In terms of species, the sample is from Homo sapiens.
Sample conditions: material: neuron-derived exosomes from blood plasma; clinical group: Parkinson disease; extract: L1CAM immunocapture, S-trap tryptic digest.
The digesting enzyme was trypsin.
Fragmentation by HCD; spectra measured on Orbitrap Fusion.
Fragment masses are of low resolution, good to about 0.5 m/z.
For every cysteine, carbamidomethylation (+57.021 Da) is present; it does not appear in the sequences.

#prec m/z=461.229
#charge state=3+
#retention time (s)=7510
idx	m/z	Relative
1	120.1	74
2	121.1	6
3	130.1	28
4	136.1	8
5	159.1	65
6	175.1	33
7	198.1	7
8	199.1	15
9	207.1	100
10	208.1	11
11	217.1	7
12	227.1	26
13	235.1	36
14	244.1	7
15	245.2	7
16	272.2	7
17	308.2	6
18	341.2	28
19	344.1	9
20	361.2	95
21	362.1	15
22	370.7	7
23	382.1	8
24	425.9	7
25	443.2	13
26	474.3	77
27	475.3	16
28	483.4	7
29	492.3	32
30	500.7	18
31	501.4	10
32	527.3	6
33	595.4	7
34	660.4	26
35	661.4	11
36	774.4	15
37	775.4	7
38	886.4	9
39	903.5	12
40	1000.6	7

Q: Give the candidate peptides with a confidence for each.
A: SFFPENWLWR, probability 99%

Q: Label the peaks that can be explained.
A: imm F at 120.1, imm W at 159.1, y1+ at 175.1, a2+ at 207.1, b2-H2O+ at 217.1, b2+ at 235.1, y2-NH3+ at 344.1, y2+ at 361.2, y2+ iso1 at 362.1, b3+ at 382.1, y6-H2O++ at 443.2, y3+ at 474.3, y3+ iso1 at 475.3, y7++ at 500.7, b9-H2O++ at 595.4, y4+ at 660.4, y4+ iso1 at 661.4, y5+ at 774.4, y5+ iso1 at 775.4, y6-NH3+ at 886.4, y6+ at 903.5, y7+ at 1000.6

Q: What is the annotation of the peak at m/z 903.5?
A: Identity of m/z 903.5: y6+ - the last 6 residues (ENWLWR), charge 1+.